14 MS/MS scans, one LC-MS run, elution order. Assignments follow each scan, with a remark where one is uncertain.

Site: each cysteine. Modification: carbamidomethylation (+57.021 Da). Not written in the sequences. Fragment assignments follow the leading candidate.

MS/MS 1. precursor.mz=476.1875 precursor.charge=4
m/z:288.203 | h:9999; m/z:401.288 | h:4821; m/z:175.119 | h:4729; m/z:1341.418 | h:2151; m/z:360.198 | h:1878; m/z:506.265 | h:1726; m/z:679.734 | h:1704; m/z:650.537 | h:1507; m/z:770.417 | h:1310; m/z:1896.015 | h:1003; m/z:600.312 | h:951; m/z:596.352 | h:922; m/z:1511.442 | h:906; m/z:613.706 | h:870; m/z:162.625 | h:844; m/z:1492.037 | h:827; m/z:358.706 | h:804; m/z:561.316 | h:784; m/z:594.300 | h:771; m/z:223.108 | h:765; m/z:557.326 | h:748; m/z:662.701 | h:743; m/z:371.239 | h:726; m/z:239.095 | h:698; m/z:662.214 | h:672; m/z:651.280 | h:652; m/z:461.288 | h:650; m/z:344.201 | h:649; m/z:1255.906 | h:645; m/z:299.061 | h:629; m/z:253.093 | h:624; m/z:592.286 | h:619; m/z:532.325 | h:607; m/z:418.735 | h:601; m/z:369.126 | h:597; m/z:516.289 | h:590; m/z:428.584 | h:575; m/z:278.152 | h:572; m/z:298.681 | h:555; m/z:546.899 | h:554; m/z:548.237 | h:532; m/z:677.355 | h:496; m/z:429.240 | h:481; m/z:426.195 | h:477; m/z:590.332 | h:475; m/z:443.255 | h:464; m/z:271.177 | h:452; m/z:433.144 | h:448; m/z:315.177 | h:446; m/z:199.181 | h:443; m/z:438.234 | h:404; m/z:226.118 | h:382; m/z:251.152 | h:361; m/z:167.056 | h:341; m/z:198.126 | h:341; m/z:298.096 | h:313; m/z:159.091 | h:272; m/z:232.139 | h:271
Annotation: y1 175.119 | internal DH 253.093 | y2-17 271.177 | y2 288.203 | internal CH 298.096 | y3 401.288 | y4 561.316 | b10^2+ 613.706 | b11-18^2+ 662.214 | b11-17^2+ 662.701 | b11 1341.418
Match: NEDHACHCSDDCLLR
ID confidence: 80%
Could also be: none

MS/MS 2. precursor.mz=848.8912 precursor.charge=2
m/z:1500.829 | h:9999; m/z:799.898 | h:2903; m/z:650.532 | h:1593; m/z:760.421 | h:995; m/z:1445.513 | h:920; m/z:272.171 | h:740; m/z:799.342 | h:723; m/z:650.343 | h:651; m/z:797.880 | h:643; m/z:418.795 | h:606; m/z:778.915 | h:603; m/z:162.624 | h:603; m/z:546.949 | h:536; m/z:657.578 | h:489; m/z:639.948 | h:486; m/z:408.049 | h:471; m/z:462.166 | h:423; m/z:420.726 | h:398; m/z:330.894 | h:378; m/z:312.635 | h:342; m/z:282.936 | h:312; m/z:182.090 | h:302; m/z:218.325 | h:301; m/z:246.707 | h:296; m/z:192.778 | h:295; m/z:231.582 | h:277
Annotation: no ion series assigned
Match: unknown

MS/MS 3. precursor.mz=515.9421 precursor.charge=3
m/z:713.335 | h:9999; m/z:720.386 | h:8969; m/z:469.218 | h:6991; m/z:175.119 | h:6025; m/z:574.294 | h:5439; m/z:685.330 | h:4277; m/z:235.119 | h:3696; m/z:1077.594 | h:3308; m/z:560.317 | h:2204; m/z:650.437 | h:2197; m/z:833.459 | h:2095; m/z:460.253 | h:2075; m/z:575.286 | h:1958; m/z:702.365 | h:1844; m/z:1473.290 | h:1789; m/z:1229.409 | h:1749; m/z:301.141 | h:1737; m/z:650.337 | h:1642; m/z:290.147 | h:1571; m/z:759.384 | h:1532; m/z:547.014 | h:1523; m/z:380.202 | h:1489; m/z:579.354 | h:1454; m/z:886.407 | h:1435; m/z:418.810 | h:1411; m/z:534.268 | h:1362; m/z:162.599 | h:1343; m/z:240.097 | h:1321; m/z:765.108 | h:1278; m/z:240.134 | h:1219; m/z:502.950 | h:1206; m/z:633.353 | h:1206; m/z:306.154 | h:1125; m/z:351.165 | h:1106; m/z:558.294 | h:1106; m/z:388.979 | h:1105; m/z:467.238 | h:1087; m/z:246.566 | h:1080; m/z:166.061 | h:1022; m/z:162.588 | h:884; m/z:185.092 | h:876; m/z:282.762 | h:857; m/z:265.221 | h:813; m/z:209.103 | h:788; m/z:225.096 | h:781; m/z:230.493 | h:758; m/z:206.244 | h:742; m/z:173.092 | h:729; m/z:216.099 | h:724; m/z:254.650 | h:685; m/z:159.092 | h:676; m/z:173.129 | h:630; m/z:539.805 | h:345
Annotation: b2 235.119 | b3 306.154 | b4 469.218 | y5 633.353 | y6-18 702.365 | b6 713.335 | y6 720.386 | y7 833.459 | y9 1077.594
Match: PHAYPFLSTEQKK
ID confidence: 85%
Could also be: none
Stretches of unproven order: P1-H2, P5-F6, T9-K13

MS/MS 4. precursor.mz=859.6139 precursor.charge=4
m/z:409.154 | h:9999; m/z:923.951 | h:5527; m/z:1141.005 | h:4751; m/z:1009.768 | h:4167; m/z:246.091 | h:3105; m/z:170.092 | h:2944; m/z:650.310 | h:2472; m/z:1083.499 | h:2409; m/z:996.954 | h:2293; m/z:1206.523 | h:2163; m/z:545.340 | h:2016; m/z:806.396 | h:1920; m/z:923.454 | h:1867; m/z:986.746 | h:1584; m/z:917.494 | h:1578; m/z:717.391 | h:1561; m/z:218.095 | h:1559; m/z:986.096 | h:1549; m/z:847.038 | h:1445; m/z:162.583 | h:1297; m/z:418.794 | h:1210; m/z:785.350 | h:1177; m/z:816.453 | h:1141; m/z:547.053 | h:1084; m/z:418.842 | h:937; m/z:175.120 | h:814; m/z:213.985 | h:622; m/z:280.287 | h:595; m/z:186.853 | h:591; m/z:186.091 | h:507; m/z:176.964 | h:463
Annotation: no ion series assigned
Match: unknown

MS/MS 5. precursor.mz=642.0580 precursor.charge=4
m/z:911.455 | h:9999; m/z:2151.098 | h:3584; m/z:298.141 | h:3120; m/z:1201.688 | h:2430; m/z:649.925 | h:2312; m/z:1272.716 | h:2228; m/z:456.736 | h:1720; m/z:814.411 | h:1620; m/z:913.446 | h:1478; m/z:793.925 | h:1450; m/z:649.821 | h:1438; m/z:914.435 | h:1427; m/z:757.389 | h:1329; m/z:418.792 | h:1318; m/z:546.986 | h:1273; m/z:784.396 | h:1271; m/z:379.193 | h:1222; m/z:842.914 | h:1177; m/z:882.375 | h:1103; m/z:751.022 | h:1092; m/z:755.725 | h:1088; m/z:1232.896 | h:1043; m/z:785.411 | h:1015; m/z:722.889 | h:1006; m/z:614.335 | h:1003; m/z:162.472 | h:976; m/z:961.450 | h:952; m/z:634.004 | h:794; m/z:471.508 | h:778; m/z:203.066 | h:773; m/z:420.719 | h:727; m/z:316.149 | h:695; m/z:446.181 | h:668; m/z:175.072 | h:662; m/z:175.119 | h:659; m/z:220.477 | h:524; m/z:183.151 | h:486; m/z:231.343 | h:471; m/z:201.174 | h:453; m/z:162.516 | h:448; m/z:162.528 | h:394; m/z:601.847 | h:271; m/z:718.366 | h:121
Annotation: a2 175.072 | y1 175.119 | b2 203.066 | b3-18 298.141 | b3 316.149 | y5 614.335 | y14-98^2+ 722.889 | y16-98^2+ 793.925 | y16^2+ 842.914 | y17^2+ 911.455 | y11-98 1201.688 | y12-98 1272.716
Match: DSLLEGEHAAGDAPPPVKS(ph)PGRER
ID confidence: 90%
Could also be: none
Stretches of unproven order: D1-S2, L4-E7, A9-S19, P20-E23

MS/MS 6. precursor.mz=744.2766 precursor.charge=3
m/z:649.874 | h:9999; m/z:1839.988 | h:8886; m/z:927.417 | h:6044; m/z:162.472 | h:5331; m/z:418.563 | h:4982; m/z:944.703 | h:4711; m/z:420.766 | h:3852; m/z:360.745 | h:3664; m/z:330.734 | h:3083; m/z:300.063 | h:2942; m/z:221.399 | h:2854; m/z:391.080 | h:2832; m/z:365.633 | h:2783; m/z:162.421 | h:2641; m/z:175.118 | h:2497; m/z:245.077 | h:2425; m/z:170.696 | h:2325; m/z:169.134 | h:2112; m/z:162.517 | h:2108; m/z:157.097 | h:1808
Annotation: no ion series assigned
Match: no peptide assigned

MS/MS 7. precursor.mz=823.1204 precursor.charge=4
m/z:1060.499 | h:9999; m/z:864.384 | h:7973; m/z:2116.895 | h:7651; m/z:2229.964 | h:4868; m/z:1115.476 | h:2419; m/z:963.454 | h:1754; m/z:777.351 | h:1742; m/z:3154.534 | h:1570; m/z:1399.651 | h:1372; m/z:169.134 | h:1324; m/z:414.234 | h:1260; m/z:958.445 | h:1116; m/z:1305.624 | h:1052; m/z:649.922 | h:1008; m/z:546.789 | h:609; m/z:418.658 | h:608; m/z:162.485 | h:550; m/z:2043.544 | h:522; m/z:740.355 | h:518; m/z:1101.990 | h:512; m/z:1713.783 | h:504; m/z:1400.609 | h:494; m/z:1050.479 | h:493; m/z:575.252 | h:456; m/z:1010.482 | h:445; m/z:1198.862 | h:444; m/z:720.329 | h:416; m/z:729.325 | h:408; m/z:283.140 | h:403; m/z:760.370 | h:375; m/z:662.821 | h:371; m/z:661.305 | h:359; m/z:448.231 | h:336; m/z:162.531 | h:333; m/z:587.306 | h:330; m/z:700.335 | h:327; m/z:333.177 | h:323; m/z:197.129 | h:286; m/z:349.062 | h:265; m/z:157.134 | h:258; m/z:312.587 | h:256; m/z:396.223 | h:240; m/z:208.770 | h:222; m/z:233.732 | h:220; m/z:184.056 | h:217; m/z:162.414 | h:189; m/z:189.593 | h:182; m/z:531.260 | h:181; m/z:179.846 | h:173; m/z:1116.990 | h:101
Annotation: no ion series assigned
Match: none found

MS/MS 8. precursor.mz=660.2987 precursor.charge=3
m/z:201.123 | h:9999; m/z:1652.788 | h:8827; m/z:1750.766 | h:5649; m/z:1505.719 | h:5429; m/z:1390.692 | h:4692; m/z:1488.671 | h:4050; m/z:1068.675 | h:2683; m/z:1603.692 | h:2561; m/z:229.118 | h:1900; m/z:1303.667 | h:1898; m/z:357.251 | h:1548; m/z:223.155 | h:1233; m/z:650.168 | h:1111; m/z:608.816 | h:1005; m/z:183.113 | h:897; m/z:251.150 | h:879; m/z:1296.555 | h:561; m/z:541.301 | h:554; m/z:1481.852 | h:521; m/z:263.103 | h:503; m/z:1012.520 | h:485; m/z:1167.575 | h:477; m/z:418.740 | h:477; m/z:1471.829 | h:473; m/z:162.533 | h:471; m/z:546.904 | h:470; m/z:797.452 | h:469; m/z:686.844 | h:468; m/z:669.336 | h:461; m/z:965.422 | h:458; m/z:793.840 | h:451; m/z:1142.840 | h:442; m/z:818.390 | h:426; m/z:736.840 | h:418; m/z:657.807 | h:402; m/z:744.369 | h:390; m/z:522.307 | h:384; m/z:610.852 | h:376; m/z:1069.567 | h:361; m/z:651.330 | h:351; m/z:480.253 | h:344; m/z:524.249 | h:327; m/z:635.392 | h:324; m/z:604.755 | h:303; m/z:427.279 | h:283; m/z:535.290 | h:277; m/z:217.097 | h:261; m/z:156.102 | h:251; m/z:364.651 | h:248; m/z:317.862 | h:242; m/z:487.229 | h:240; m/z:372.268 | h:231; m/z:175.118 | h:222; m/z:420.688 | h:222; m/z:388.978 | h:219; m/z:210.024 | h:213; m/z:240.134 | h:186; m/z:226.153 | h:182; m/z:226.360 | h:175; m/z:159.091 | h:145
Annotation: no ion series assigned
Match: unknown

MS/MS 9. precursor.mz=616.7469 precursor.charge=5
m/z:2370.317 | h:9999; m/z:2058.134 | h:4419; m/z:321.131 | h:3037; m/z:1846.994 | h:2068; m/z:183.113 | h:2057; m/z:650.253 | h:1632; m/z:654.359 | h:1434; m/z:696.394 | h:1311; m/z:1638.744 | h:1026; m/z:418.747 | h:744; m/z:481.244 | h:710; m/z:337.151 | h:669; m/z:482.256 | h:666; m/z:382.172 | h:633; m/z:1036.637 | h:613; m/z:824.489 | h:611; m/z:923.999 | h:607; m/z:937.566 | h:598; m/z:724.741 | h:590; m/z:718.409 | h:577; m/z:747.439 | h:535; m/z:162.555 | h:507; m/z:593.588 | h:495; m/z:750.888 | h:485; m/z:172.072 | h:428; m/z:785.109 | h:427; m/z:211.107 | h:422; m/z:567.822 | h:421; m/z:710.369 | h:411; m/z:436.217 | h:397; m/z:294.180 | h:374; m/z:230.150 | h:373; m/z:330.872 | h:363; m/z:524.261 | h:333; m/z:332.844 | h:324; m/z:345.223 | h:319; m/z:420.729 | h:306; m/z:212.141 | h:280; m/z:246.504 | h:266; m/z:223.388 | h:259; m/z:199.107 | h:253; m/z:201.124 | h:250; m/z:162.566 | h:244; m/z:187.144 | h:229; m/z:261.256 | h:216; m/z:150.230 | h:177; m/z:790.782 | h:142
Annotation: internal GN 172.072 | a2 183.113 | internal PT 199.107 | internal VT 201.124 | b2 211.107 | internal TK-18 212.141 | internal TK 230.150 | y2 294.180 | b4 382.172 | b5 481.244 | y4 482.256 | y6 696.394 | y19^3+ 724.741 | y13^2+ 747.439 | y21^3+ 790.782 | y7 824.489 | y16^2+ 923.999 | y8 937.566 | y9 1036.637 | y16 1846.994 | y21 2370.317
Match: (pyro)-QVGNVTKPTIVISHEDDKVVIKTLSTFK
ID confidence: 90%
Could also be: none
Stretches of unproven order: Q1-V2, G3-N4, T6-K7, P8-T9, I10-I12, S13-E15, D16-V19, T23-L24, S25-T26, F27-K28

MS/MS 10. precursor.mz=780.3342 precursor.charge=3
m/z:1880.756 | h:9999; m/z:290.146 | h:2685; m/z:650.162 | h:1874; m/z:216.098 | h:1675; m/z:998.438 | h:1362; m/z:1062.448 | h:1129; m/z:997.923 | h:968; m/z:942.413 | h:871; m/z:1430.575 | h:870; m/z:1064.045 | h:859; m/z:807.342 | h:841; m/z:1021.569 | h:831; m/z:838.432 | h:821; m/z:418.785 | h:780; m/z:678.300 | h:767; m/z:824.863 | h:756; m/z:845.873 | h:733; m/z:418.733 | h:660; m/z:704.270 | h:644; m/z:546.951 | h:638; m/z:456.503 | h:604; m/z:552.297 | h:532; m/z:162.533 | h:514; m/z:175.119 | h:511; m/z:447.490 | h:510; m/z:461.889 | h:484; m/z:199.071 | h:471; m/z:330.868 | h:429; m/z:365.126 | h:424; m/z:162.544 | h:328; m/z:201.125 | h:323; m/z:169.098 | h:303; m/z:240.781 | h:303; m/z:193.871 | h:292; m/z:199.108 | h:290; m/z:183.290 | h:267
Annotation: no ion series assigned
Match: no confident match

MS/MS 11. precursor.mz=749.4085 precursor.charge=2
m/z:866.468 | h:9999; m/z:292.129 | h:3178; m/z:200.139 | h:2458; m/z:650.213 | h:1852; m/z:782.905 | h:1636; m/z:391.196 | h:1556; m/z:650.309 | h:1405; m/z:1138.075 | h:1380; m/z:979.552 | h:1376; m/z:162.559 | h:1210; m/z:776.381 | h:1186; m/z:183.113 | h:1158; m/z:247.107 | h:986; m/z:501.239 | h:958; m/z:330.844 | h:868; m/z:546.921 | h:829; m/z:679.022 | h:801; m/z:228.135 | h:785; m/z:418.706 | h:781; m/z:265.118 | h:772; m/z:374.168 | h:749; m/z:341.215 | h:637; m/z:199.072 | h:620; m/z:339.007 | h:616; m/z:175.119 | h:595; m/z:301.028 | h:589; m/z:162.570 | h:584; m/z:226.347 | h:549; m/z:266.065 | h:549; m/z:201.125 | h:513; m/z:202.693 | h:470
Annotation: a2 200.139 | y2-17 201.125 | b2 228.135 | internal YQ 292.129 | b3-17 374.168 | b3 391.196 | b4-18 501.239 | y8 866.468 | y9 979.552
Match: QVYQLPGLFAYAK
ID confidence: 85%
Could also be: none
Stretches of unproven order: Q1-V2, P6-K13

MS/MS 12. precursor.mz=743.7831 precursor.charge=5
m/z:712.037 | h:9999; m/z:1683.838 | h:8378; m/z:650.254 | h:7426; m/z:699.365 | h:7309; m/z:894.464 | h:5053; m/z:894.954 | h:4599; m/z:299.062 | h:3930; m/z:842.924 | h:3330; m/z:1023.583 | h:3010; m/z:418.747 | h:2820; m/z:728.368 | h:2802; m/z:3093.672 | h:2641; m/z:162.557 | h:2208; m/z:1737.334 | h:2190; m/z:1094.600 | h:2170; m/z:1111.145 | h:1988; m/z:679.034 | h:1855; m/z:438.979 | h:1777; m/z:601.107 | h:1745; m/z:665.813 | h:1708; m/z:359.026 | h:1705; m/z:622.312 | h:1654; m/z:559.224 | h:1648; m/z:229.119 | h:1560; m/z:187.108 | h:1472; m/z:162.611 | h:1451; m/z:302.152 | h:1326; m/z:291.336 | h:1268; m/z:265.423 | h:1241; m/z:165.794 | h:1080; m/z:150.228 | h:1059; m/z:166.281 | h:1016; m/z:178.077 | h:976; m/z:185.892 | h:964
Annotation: a2 187.108 | y7 699.365 | b14^2+ 728.368 | y18^2+ 894.464 | y10 1023.583 | b16 1683.838
Match: DVKPKPTSIDDSTALDMLSSDFSAVAPVKPSAPEAK
ID confidence: 60%
Could also be: none

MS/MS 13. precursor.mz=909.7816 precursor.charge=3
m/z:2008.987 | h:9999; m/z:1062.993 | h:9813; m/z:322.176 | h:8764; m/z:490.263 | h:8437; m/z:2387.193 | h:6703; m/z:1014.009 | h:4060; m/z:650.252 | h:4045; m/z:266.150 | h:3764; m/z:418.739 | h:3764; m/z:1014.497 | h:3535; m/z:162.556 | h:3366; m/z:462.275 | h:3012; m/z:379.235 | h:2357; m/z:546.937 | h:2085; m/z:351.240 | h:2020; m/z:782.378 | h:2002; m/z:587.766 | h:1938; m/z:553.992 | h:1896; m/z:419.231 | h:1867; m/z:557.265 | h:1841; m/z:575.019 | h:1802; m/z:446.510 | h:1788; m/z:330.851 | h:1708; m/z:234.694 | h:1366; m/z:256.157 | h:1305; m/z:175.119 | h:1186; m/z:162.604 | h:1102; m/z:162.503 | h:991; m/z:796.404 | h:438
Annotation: no ion series assigned
Match: no confident match

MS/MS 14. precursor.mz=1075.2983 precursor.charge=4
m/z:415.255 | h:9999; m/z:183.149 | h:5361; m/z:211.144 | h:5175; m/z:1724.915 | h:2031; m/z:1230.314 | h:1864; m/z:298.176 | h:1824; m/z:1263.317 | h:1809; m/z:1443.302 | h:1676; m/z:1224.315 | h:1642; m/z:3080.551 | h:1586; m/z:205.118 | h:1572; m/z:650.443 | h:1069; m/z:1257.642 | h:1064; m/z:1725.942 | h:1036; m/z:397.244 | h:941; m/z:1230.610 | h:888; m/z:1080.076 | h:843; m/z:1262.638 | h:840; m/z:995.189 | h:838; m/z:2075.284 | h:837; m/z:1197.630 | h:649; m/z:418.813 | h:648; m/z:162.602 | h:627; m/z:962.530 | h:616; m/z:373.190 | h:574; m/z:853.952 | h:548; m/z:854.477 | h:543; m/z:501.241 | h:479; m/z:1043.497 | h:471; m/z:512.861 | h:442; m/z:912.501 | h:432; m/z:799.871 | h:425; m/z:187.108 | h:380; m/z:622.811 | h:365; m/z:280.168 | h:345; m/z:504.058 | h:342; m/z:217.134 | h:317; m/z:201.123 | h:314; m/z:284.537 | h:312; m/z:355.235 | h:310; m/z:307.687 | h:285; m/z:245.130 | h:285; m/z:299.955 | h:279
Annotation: no ion series assigned
Match: no peptide assigned

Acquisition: The sample comes from Carassius carassius. Sample conditions: material: brain; extract: phosphopeptides (TiO2 enrichment). Protease used: trypsin. Data acquired on Q Exactive.